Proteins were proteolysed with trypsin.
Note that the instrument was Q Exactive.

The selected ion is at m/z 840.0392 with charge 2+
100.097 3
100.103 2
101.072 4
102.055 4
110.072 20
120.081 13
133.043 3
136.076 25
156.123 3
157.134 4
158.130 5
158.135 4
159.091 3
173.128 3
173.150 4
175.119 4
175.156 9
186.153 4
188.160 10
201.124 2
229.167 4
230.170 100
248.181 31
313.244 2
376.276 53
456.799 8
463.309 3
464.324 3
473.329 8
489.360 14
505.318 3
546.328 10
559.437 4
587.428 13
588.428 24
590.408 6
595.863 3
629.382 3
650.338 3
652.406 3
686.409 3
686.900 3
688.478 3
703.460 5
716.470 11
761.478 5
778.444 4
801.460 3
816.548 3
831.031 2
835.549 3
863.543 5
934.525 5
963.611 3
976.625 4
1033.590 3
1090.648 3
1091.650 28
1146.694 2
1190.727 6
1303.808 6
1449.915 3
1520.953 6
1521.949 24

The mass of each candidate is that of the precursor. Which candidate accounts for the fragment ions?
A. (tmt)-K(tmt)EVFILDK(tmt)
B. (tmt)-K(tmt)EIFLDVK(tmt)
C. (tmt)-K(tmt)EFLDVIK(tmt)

C fits best. Matching the b and y ions to the spectrum gives 6 for A, 8 for B and 16 for C.

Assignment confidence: firm, 99%
Marked peaks: y1 (376.276); y2 (489.360); y3 (588.428); y4 (703.460); y5 (816.548); y6 (963.611); b1 (587.428); b2 (716.470); b3 (863.543); b4 (976.625); b5 (1091.650); b5(2+) (546.328); b6 (1190.727); b6(2+) (595.863); b7 (1303.808); b7(2+) (652.406); a1 (559.437); a2 (688.478); a3 (835.549); prec-18(2+) (831.031); imm. E (102.055); imm. F (120.081); intact tag (230.170)